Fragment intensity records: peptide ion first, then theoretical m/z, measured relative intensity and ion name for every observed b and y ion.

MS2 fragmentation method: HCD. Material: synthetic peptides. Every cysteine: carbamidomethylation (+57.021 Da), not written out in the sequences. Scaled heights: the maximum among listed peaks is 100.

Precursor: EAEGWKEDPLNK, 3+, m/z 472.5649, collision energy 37
147.11 28 y1+
201.09 10 b2+
236.15 17 y4++
261.16 81 y2+
374.24 21 y3+
422.23 12 y7++
471.29 100 y4+
515.27 2 y8++
543.78 5 y9++
586.32 10 y5+
608.30 2 y10++
643.82 1 y11++
701.33 1 b6+
715.36 19 y6+
843.46 13 y7+
1086.56 1 y9+

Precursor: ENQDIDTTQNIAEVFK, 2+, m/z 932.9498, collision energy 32
147.11 22 y1+
244.09 51 b2+
294.18 44 y2+
393.25 28 y3+
487.18 18 b4+
522.29 27 y4+
593.33 53 y5+
600.26 14 b5+
706.41 14 y6+
820.46 24 y7+
948.51 16 y8+
1049.56 40 y9+
1150.61 50 y10+
1265.64 100 y11+
1378.72 17 y12+
1493.75 28 y13+

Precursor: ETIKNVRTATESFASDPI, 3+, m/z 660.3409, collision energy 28
132.10 5 y1+
229.15 100 y2+
231.10 3 b2+
344.18 7 y3+
665.85 10 b12++
739.39 13 b13++
774.90 6 b14++
818.42 7 y15++
875.93 76 b16++
1013.57 3 b9+

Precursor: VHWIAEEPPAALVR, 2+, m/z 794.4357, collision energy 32
175.12 9 y1+
237.13 100 b2+
274.19 2 y2+
423.21 84 b3+
536.30 10 b4+
607.34 7 b5+
626.40 4 y6+
723.45 84 y7+
736.38 7 b6+
744.90 7 y13++
852.49 20 y8+
865.42 7 b7+
981.54 24 y9+
1052.57 68 y10+
1165.66 50 y11+
1351.74 62 y12+

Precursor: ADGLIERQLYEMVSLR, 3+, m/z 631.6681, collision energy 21
187.07 8 b2+
244.09 10 b3+
375.24 30 y3+
474.30 34 y4+
498.78 15 b9++
605.34 32 y5+
644.83 47 b11++
712.37 57 y11++
734.39 59 y6+
768.91 100 y12++
825.46 12 y13++
853.97 40 y14++
897.45 37 y7+
996.55 13 b9+
1288.65 9 b11+

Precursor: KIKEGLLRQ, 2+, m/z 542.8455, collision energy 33
147.08 37 y1+
242.19 23 b2+
303.18 5 y2+
370.28 7 b3+
416.26 6 y3+
422.26 67 y7++
469.81 12 b8++
499.32 5 b4+
529.35 5 y4+
586.37 45 y5+
669.43 2 b6+
715.41 63 y6+
782.51 3 b7+
843.50 100 y7+
956.59 30 y8+

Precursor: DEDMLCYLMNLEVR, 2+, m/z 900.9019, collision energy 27
175.12 14 y1+
245.08 12 b2+
274.19 12 y2+
360.10 68 b3+
403.23 22 y3+
491.14 21 b4+
516.31 13 y4+
604.23 8 b5+
630.36 24 y5+
761.40 44 y6+
764.26 7 b6+
874.48 49 y7+
927.32 13 b7+
1037.54 55 y8+
1040.41 7 b8+
1197.58 100 y9+
1310.66 31 y10+
1398.57 7 b11+

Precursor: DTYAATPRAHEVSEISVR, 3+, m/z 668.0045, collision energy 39
175.12 61 y1+
217.08 28 b2+
361.22 5 y3+
380.15 10 b3+
451.18 6 b4+
474.30 24 y4+
528.28 8 y9++
690.37 65 y12++
690.38 65 y6+
740.90 24 y13++
776.42 78 y14++
789.45 28 y7+
811.93 100 y15++
893.47 45 y16++
918.49 18 y8+
1055.55 19 y9+
1126.59 25 y10+

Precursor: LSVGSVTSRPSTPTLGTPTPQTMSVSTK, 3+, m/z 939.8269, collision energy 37
147.11 23 y1+
201.12 44 b2+
248.16 15 y2+
335.19 31 y3+
434.26 15 y4+
444.25 10 b5+
444.25 10 b9++
489.75 42 y9++
521.29 34 y5+
543.31 6 b6+
652.33 29 y6+
753.38 40 y7+
881.44 10 y8+
887.49 12 b9+
978.49 100 y9+
1071.58 15 b11+
1079.54 16 y10+
1172.63 19 b12+
1176.59 62 y11+
1259.64 7 y25++
1334.66 15 y13+
1352.69 15 y27++
1370.73 10 b14+

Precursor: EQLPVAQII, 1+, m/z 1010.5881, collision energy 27
132.10 3 y1+
245.19 5 y2+
258.11 18 b2+
371.19 19 b3+
373.24 5 y3+
468.25 6 b4+
567.31 11 b5+
638.35 31 b6+
640.40 100 y6+
753.49 16 y7+
766.41 44 b7+
879.49 40 b8+

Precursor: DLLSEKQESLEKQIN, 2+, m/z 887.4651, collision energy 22
133.06 2 y1+
229.12 7 b2+
246.14 2 y2+
342.20 7 b3+
374.20 7 y3+
429.23 3 b4+
502.30 11 y4+
558.28 2 b5+
608.83 2 y10++
631.34 6 y5+
673.35 2 y11++
686.37 1 b6+
700.87 2 b12++
716.87 9 y12++
744.43 2 y6+
764.90 38 b13++
773.41 8 y13++
814.43 4 b7+
821.44 100 b14++
829.95 13 y14++
831.46 6 y7+
943.47 8 b8+
960.50 3 y8+
1030.51 3 b9+
1088.56 3 y9+
1143.59 3 b10+
1216.65 2 y10+
1272.63 6 b11+
1400.73 3 b12+